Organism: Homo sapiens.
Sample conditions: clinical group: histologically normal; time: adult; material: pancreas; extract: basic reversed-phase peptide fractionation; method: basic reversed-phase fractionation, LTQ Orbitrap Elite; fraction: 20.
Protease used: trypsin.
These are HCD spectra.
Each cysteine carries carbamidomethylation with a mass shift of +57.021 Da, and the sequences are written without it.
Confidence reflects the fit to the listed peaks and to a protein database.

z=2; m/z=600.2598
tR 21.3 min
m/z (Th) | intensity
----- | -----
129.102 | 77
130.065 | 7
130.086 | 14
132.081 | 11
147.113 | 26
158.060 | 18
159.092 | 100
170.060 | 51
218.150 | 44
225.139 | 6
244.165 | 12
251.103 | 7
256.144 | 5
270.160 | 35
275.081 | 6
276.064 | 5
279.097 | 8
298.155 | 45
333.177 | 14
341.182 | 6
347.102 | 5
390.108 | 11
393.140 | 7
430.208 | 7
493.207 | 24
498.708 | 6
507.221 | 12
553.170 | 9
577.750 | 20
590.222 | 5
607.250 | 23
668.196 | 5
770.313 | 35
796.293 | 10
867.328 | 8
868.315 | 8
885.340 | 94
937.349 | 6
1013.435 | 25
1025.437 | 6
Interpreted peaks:
147.11 y1 +K
218.15 y2 +A
333.18 y3 +D
493.21 y4 +C
607.25 y5 +N
770.31 y6 +Y
885.34 y7 +D
1013.44 y8 +K
507.22 y8^2
430.21 b3 +WKD
129.10 y1-H2O
130.09 y1-NH3
590.22 y5-NH3
868.32 y7-NH3
498.71 y8-NH3^2
298.16 b2-NH3
251.10 internal DY-CO
275.08 internal NC
276.06 internal CD
279.10 internal DY
347.10 internal CDA
390.11 internal NCD
393.14 internal DYN
553.17 internal DYNC
159.09 W immonium
Best hit: WKDYNCDAK
Estimated probability: 99%
PTMs: only the fixed ones | Protein: Regenerating islet-derived protein 3-gamma (REG3G, Q6UW15) | Position in protein: 158-166 | Taxon: Homo sapiens